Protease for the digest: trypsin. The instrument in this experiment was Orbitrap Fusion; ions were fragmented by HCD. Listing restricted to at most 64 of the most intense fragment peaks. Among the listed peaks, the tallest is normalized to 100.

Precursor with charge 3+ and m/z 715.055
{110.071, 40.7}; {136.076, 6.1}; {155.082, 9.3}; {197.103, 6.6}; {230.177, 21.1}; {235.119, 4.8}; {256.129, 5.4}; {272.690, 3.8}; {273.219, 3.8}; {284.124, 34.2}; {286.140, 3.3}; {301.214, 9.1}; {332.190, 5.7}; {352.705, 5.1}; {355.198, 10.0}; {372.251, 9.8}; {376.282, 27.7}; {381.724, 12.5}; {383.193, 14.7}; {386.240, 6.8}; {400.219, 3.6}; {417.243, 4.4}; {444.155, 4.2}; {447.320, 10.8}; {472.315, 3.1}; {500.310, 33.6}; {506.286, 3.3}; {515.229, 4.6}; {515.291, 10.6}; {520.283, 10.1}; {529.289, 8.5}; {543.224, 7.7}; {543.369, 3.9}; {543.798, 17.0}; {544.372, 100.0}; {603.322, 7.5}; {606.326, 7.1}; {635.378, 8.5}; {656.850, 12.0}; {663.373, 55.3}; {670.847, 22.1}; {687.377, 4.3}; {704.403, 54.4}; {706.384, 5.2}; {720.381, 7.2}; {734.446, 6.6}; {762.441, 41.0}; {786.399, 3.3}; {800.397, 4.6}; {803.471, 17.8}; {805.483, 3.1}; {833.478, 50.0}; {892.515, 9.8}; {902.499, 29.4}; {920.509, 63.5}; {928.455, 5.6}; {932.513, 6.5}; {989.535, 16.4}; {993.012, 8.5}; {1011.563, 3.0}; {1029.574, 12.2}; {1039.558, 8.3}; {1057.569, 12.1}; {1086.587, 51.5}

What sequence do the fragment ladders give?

A precursor at m/z 715.055 with charge 3+ means a neutral mass of 2142.143 Da.

For the y series, read from the C-terminus and start from water plus a proton (19.018):
y1 376.282: +357.264 = K(+229.16)
y2 447.320: +71.038 = A
y3 544.372: +97.052 = P
y4 704.403: +160.031 = C(+57.02)
y5 803.471: +99.068 = V
y6 932.513: +129.042 = E
y7 989.535: +57.022 = G
y8 1086.587: +97.052 = P
Delta mass, final y ion to intact peptide (MH+): 1056.56 = an unresolved gap

Starting from a proton (1.007), the b series reads from the N-terminus:
b1 301.214: +300.207 = A with the terminal +229.16
b2 372.251: +71.037 = A
b3 500.310: +128.059 = Q
b4 663.373: +163.063 = Y
b5 762.441: +99.068 = V
b6 833.478: +71.037 = A
b7 920.509: +87.031 = S
b8 1057.569: +137.060 = H

This spectrum was matched to (tmt)-AAQYVASHPGEVC(cam)PAK(tmt), which has a computed mass of 2142.130 Da.

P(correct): 99%
Explained peaks:
mz,ion
376.282,y1
447.320,y2
544.372,y3
272.690,y3²⁺
704.403,y4
352.705,y4²⁺
803.471,y5
932.513,y6
989.535,y7
1086.587,y8
543.798,y8²⁺
301.214,b1
372.251,b2
500.310,b3
663.373,b4
762.441,b5
833.478,b6
920.509,b7
1057.569,b8
529.289,b8²⁺
606.326,b10²⁺
670.847,b11²⁺
720.381,b12²⁺
800.397,b13²⁺
687.377,y4-NH3
603.322,y9-H2O²⁺
902.499,b7-H2O
1039.558,b8-H2O
520.283,b8-H2O²⁺
273.219,a1
472.315,a3
635.378,a4
734.446,a5
805.483,a6
892.515,a7
1029.574,a8
155.082,internal-PG
235.119,internal-HP
284.124,internal-PGE
286.140,internal-GEV
383.193,internal-PGEV
543.224,internal-PGEVC(cam)
110.071,imm. H
136.076,imm. Y